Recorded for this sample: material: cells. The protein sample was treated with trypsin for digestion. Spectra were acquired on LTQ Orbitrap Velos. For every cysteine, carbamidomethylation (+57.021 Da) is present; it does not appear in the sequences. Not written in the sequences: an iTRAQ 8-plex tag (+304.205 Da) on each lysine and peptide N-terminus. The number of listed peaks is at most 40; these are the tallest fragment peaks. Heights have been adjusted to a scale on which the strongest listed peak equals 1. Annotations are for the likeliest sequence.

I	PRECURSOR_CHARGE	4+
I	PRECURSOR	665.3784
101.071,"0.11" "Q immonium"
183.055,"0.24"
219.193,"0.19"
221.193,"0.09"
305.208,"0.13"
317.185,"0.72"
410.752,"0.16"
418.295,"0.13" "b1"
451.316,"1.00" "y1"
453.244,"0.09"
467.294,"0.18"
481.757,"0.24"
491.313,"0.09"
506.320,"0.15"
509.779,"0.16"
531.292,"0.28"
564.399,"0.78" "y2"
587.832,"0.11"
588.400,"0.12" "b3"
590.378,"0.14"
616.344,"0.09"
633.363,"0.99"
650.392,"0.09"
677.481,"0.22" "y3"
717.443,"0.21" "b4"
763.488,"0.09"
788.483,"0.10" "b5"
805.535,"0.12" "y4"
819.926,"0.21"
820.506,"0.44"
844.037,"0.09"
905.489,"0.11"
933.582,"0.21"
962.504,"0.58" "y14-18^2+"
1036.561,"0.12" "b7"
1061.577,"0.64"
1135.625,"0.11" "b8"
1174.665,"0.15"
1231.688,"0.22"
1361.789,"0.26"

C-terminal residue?
That is lysine (K).

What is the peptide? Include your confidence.
LGLEATM(ox)VNQNFSQQILK
Confidence in the match: almost certain

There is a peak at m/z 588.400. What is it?
Peak at m/z 588.400, assigned b3: the first 3 residues (LGL), charge 1+.

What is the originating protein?
Eukaryotic translation initiation factor 3 subunit D (PTTT1_LOCUS9640, A0A8J9S1W0), residues 158 to 175.

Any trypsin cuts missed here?
None present.

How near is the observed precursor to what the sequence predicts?
The theoretical value, m/z 665.3741, yields a relative error of +6.5 ppm.